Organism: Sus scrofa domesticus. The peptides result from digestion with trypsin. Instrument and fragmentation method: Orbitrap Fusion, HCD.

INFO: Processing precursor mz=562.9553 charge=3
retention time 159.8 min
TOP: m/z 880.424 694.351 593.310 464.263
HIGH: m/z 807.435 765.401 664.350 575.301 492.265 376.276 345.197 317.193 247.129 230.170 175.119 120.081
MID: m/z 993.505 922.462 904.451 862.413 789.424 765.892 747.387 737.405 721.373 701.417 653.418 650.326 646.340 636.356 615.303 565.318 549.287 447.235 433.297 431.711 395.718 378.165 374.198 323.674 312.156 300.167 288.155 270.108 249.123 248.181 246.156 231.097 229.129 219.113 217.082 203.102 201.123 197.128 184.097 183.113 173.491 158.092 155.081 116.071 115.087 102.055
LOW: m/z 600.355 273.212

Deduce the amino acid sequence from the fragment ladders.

A precursor at m/z 562.9553 with charge 3+ means a neutral mass of 1685.844 Da.

From the C-terminus, the y series, with water plus one proton (19.018) as its origin:
y1 175.119: +156.101 = R
y2 246.156: +71.037 = A
y3 317.193: +71.037 = A
y4 464.263: +147.070 = F
y6 694.351: +230.088 = a gap, perhaps E + T
y7 807.435: +113.084 = L/I
y8 922.462: +115.027 = D
Intact peptide (MH+) less the final y ion: 764.39 = a gap of unknown composition

b ladder, read from the N-terminal end, beginning with a proton (1.007):
b1 345.197: +344.190 = D with the terminal +229.16
b2 492.265: +147.068 = F
b3 593.310: +101.045 = T
b4 664.350: +71.040 = A
b5 765.401: +101.051 = T
b6 880.424: +115.023 = D
b7 993.505: +113.081 = L/I

Putting the steps together: [TMT6plex]-DFTATDL<gap 230.088>FAAR. This is not a full sequence. I and L are not distinguished.

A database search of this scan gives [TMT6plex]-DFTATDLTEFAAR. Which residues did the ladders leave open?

230.088 = TE (calculated 230.090)
The whole peptide comes to 1685.846 Da, against 1685.844 measured.

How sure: very high, 99%
Peak annotations: 175.119 = y1+ | 246.156 = y2+ | 317.193 = y3+ | 464.263 = y4+ | 694.351 = y6+ | 807.435 = y7+ | 922.462 = y8+ | 345.197 = b1+ | 492.265 = b2+ | 593.310 = b3+ | 664.350 = b4+ | 765.401 = b5+ | 880.424 = b6+ | 993.505 = b7+ | 158.092 = y1-NH3+ | 229.129 = y2-NH3+ | 300.167 = y3-NH3+ | 447.235 = y4-NH3+ | 789.424 = y7-H2O+ | 904.451 = y8-H2O+ | 575.301 = b3-H2O+ | 646.340 = b4-H2O+ | 747.387 = b5-H2O+ | 862.413 = b6-H2O+ | 565.318 = a3+ | 636.356 = a4+ | 737.405 = a5+ | 203.102 = int. TE-CO | 217.082 = int. TD | 219.113 = int. FA | 231.097 = int. TE | 249.123 = int. FT | 378.165 = int. TEF | 102.055 = imm(E) | 120.081 = imm(F) | 230.170 = tag ion